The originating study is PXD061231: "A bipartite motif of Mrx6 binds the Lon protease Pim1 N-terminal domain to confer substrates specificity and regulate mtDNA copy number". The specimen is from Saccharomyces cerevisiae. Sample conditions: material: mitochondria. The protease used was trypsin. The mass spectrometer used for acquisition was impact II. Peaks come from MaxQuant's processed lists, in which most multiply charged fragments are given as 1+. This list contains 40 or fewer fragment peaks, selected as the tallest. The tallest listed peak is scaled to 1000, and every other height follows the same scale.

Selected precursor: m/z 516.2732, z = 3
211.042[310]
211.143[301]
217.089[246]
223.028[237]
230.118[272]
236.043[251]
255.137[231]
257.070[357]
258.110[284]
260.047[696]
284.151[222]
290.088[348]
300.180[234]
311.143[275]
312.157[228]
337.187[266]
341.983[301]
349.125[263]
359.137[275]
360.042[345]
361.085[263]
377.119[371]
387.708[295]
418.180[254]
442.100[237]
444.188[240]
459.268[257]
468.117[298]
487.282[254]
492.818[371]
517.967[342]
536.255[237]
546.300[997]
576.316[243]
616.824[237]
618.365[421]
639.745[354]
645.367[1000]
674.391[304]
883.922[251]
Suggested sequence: FQEMGVPIVSNIGR (prob. 0.60); or anything else (prob. 0.40)
Ion assignments: 645.367 y6 | 546.300 y5 | 459.268 y4